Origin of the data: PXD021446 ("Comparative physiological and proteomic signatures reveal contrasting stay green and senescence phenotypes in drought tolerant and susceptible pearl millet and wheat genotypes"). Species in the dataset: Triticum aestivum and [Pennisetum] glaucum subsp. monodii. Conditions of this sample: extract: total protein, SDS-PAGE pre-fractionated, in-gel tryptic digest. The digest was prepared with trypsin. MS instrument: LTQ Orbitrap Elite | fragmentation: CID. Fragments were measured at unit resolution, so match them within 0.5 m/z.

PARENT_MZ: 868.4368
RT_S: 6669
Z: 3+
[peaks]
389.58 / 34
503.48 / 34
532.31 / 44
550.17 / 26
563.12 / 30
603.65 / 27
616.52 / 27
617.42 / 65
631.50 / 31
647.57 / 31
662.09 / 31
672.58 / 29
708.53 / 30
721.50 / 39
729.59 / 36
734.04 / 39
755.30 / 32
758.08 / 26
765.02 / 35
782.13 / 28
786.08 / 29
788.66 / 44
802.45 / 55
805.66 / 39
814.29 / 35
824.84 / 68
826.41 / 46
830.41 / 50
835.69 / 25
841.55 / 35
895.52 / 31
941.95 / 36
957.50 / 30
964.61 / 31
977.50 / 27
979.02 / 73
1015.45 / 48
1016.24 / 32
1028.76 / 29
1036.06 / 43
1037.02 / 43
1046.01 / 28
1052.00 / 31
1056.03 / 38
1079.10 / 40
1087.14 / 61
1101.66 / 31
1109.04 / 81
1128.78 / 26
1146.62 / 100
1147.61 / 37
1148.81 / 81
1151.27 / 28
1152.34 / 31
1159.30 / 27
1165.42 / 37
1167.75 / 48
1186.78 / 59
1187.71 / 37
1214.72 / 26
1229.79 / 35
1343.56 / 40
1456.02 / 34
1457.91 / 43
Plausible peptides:
- GVIDFDSEPWPVISDSAK[+43.0058]DLITR - 65%
Ions assigned: 389.58: y3; 617.42: y5; 788.66: y6; 1148.81: y10; 631.50: y11²⁺; 1457.91: y13; 729.59: y13²⁺; 979.02: y17²⁺; 1167.75: y20²⁺; 532.31: b5; 1146.62: b10; 1128.78: b10-H2O; 1147.61: b10 M+1